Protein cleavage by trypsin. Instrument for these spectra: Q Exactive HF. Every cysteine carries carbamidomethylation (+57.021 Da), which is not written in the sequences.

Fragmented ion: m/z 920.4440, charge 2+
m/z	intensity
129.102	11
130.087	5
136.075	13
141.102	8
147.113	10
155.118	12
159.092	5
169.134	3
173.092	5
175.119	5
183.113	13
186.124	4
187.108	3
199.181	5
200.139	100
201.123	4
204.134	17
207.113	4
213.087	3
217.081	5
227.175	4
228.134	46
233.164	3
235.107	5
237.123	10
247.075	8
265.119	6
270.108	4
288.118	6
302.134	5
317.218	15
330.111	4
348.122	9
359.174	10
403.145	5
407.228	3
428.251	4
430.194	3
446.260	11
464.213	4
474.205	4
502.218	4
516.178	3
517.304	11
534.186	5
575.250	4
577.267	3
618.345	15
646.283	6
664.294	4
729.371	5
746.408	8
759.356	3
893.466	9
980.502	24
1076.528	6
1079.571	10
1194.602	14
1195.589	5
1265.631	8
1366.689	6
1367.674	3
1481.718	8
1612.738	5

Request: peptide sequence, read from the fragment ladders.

The precursor is at m/z 920.4440, its charge is 2+, and its neutral mass is 1838.873 Da.

With water plus a proton (19.018) as the starting point, the y ladder from the C-terminus reads:
y1 147.113: +128.095 = K
y2 204.134: +57.021 = G
y3 317.218: +113.084 = L/I
y4 446.260: +129.042 = E
y5 517.304: +71.044 = A
y6 618.345: +101.041 = T
y7 746.408: +128.063 = Q
y8 893.466: +147.058 = F
y9 980.502: +87.036 = S
y10 1079.571: +99.069 = V
y11 1194.602: +115.031 = D
y12 1265.631: +71.029 = A
y13 1366.689: +101.058 = T
y14 1481.718: +115.029 = D
Last y ion to whole peptide (MH+): 358.16 = residues not identified by this step

b series, N-terminal end first, starting from the mass of a proton (1.007):
b2 228.134: +227.127 = a mass that would fit A + R, or L/I + N, or Q + V
b3 359.174: +131.040 = M
b4 474.205: +115.031 = D
b5 575.250: +101.045 = T
b6 646.283: +71.033 = A

These steps get as far as <gap 227.127>MDTADVSFQTAELGK, leaving the gaps open. Any L could be I.

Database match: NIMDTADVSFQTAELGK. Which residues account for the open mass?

227.127: NI, 227.127 by calculation
The peptide's calculated mass is 1838.872 Da.

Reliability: high
Peak labels: {"147.113": "y1", "204.134": "y2", "317.218": "y3", "446.260": "y4", "517.304": "y5", "618.345": "y6", "746.408": "y7", "893.466": "y8", "980.502": "y9", "1079.571": "y10", "1194.602": "y11", "1265.631": "y12", "1366.689": "y13", "1481.718": "y14", "1612.738": "y15", "228.134": "b2", "359.174": "b3", "474.205": "b4", "575.250": "b5", "646.283": "b6", "129.102": "y1-H2O", "130.087": "y1-NH3", "186.124": "y2-H2O", "187.108": "y2-NH3", "428.251": "y4-H2O", "729.371": "y7-NH3", "200.139": "a2", "173.092": "TA internal", "207.113": "SF-CO internal", "217.081": "DT internal", "235.107": "SF internal", "247.075": "MD internal", "270.108": "DTA-H2O internal", "288.118": "DTA internal", "302.134": "DVS internal", "330.111": "MDT-H2O internal", "348.122": "MDT internal", "403.145": "DTAD internal", "430.194": "QTAE internal", "464.213": "SFQT internal"}